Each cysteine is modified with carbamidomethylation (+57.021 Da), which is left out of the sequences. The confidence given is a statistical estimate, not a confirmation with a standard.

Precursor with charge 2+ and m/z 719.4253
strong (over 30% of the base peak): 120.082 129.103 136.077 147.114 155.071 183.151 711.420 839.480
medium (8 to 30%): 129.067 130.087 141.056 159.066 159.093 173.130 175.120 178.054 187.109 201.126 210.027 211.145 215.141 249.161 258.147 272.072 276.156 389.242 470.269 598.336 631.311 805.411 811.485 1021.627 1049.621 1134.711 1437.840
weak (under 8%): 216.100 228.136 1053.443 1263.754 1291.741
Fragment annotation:
| m/z | ion |
|---|---|
| 147.114 | y1 +K |
| 276.156 | y2 +E |
| 389.242 | y3 +L |
| 598.336 | b5 |
| 711.420 | b6 +L |
| 839.480 | b7 +Q |
| 1049.621 | b9 +PI |
| 1291.741 | b11 +LE |
| 129.103 | y1-H2O |
| 130.087 | y1-NH3 |
| 258.147 | y2-H2O |
| 811.485 | a7 |
| 1021.627 | a9 |
| 1263.754 | a11 |
First choice: RLQEALQPILEK (0.99)
Modifications: none
Molecular formula: C64H112N18O19
Monoisotopic mass: 1436.8351 Da
Bonds covered: 6 of 11
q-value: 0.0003
Organism: Homo sapiens

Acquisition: The biological material was derived from Homo sapiens. Conditions of this sample: strain: Jurkat clone E6-1; material: cells; medium: RPMI-1640 with 10% FBS. The protease here was trypsin. Instrument: Q Exactive. Multiply charged fragments may be listed at their singly charged m/z, since the data were charge-deconvoluted.